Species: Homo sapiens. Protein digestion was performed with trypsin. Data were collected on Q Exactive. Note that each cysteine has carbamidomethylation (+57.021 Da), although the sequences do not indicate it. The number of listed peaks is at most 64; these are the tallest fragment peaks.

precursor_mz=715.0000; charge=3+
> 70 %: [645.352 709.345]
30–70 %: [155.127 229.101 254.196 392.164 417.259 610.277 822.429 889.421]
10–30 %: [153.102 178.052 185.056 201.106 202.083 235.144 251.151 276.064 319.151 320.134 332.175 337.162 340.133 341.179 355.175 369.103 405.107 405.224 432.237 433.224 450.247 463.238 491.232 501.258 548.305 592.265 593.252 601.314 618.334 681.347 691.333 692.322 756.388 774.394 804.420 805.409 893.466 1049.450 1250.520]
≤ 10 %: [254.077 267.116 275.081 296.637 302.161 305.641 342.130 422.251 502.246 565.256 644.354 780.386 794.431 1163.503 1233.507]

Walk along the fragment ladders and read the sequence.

The precursor m/z of 715.0000 at charge 3+ translates to a neutral mass of 2141.978 Da.

The y ladder begins at 19.018 (water plus a proton) and is read from the C-terminus:
y1 155.127: +136.109 = K(+8.01)
y2 254.196: +99.069 = V
y3 417.259: +163.063 = Y
y4 548.305: +131.046 = M
y5 645.352: +97.047 = P
y6 774.394: +129.042 = E
y7 889.421: +115.027 = D
y8 1049.450: +160.029 = C(+57.02)
y9 1163.503: +114.053 = N
y10 1250.520: +87.017 = S
Remaining mass between the last y ion and MH+: 892.47 = unidentified residues

Here is the b series, read from the N-terminus and starting from a proton (1.007):
b? 337.162: +336.155 = unidentified residues
b? 450.247: +113.085 = L/I
b? 610.277: +160.030 = C(+57.02)
b? 709.345: +99.068 = V
b? 822.429: +113.084 = L/I
b? 893.466: +71.037 = A

Reading, N- to C-terminus: {336.155}LCVLASNCDEPMYVK[Label:13C(6)15N(2)] (unresolved stretches are given as masses). L stands for leucine or isoleucine, which have the same mass.

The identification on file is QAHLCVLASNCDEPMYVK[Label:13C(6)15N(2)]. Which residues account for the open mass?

QAH accounts for the 336.155 gap (calc. 336.155).
Total: 2141.979 Da calculated, 2141.978 Da from the precursor.

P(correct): 99%
Peak assignments: y1 at 155.127, PM-CO internal at 201.106, SN internal at 202.083, PM internal at 229.101, HL internal at 251.151, y2 at 254.196, NC internal at 275.081, CD internal at 276.064, b5-H2O²⁺ at 296.637, b5²⁺ at 305.641, b3-H2O at 319.151, b3-NH3 at 320.134, b3 at 337.162, DEP internal at 342.130, b6²⁺ at 355.175, PMY internal at 392.164, CDE internal at 405.107, y3 at 417.259, a4 at 422.251, b4-H2O at 432.237, b4-NH3 at 433.224, b4 at 450.247, PMYV internal at 491.232, y4 at 548.305, b5-H2O at 592.265, b5-NH3 at 593.252, b5 at 610.277, y5 at 645.352, a6 at 681.347, b6-H2O at 691.333, b6-NH3 at 692.322, b6 at 709.345, y6-H2O at 756.388, y6 at 774.394, a7 at 794.431, b7-H2O at 804.420, b7-NH3 at 805.409, b7 at 822.429, y7 at 889.421, b8 at 893.466, y8 at 1049.450, y9 at 1163.503, y10-NH3 at 1233.507, y10 at 1250.520